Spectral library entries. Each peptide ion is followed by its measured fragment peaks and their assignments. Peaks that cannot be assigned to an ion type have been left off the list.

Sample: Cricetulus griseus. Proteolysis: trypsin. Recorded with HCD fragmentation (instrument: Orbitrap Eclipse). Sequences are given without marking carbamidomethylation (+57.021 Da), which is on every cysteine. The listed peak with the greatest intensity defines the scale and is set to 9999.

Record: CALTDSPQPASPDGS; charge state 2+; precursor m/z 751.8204
| 375.150 | 9999 | (y4);
| 630.270 | 6400 | (y7);
| 462.182 | 3585 | (y5);
| 213.087 | 3113 | (internal PD);
| 357.140 | 2405 | (y4-H2O);
| 226.118 | 2031 | (internal PQ);
| 232.074 | 1947 | (b2);
| 873.376 | 1767 | (b8);
| 345.159 | 1571 | (b3);
| 648.261 | 1322 | (b6);
| 270.109 | 1264 | (internal PDG);
| 612.260 | 1225 | (y7-H2O);
| 185.092 | 1213 | (internal SP);
| 256.130 | 1159 | (internal PAS);
| 855.366 | 1027 | (b8-H2O);
| 204.079 | 892 | (a2);
| 300.118 | 771 | (internal DSP);
| 444.168 | 759 | (y5-H2O);
| 468.206 | 685 | (internal PASPD)
Probability: 99%

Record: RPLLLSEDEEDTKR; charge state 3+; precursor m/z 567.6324
| 480.328 | 9999 | (b4);
| 593.412 | 7958 | (b5);
| 892.398 | 6415 | (y7);
| 648.331 | 6361 | (y5);
| 924.512 | 5697 | (b8);
| 519.289 | 5065 | (y4);
| 680.445 | 4566 | (b6);
| 175.119 | 4184 | (y1);
| 777.366 | 3848 | (y6);
| 1108.479 | 3543 | (y9);
| 380.185 | 3448 | (y6-H2O(2+));
| 561.628 | 3213 | (prec-H2O(3+));
| 446.704 | 3160 | (y7(2+));
| 404.261 | 3109 | (y3);
| 662.434 | 2774 | (b6-H2O);
| 809.485 | 2629 | (b7);
| 367.246 | 2440 | (b3);
| 1021.450 | 2415 | (y8);
| 554.744 | 1979 | (y9(2+));
| 245.077 | 1964 | (internal ED);
| 1053.558 | 1866 | (b9);
| 201.124 | 1733 | (internal LS);
| 288.204 | 1578 | (b5-H2O(2+));
| 217.081 | 1510 | (internal SE);
| 324.669 | 1419 | (y5(2+));
| 315.664 | 1381 | (y5-H2O(2+));
| 202.634 | 1368 | (y3(2+));
| 173.128 | 1335 | (internal LS-CO);
| 199.071 | 1327 | (internal SE-H2O);
| 759.360 | 1237 | (y6-H2O);
| 1003.432 | 1226 | (y8-H2O)
Probability: 99%

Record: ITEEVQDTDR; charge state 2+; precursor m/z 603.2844
| 991.430 | 9999 | (y8);
| 1092.477 | 6398 | (y9);
| 634.278 | 5921 | (y5);
| 862.387 | 5562 | (y7);
| 733.346 | 5283 | (y6);
| 187.144 | 4670 | (a2);
| 215.138 | 3710 | (b2);
| 175.119 | 2976 | (y1);
| 197.128 | 2763 | (b2-H2O);
| 506.220 | 2144 | (y4);
| 231.097 | 1954 | (internal TE);
| 326.170 | 1863 | (b3-H2O);
| 391.192 | 1663 | (y3);
| 617.251 | 1421 | (y5-NH3);
| 360.140 | 1396 | (internal TEE);
| 473.224 | 1254 | (b4);
| 203.102 | 1065 | (internal TE-CO);
| 259.092 | 1061 | (internal EE);
| 459.204 | 859 | (internal TEEV);
| 213.085 | 690 | (internal TE-H2O)
Probability: 99%